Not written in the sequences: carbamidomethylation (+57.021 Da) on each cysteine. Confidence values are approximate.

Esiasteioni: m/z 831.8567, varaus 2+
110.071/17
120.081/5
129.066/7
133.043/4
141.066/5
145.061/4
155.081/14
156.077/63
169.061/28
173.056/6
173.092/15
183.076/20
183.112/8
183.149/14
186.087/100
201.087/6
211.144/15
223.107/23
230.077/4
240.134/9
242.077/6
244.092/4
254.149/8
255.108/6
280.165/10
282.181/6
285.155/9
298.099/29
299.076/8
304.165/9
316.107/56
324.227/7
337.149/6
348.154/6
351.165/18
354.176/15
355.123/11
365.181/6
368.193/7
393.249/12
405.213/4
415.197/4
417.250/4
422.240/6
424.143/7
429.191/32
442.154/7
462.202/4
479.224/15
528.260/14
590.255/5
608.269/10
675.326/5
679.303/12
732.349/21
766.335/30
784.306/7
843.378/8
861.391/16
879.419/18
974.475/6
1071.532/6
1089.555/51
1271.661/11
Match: EADGSDNLEGFVLCH (0.99)
Elemental formula: C69H103N19O27S
Precursor error: -0.2 ppm
Matched intensity: 39%
Bonds covered: 9 of 14
Observed mass: 1661.699 Da
Residues whose order the peaks leave open: E1-A2, D3-N7
Peak labels:
| m/z | ion |
|---|---|
| 110.07 | imm. H |
| 120.08 | imm. F |
| 133.04 | imm. C(cam) |
| 156.08 | y1 |
| 173.09 | a2 |
| 183.08 | b2-18 |
| 201.09 | b2 |
| 244.09 | internal ADG |
| 298.10 | b3-18 |
| 304.17 | internal GFV |
| 316.11 | y2 |
| 355.12 | b4-18 |
| 417.25 | internal GFVL |
| 429.19 | y3 |
| 442.15 | b5-18 |
| 528.26 | y4 |
| 675.33 | y5 |
| 732.35 | y6 |
| 784.31 | b8-18 |
| 843.38 | y7-18 |
| 861.39 | y7 |
| 974.48 | y8 |

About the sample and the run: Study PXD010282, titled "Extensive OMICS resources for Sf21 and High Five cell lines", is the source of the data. The study covers Spodoptera frugiperda and Trichoplusia ni. The sample: strain: Sf21; material: cells; extract: tryptic peptides, high pH reversed-phase prefractionated; method: MaxQuant Andromeda peak list, HCD FTMS. Proteins were cut into peptides with trypsin. These are deconvoluted peaks, so an ion of higher charge, the precursor included, can appear at its 1+ m/z.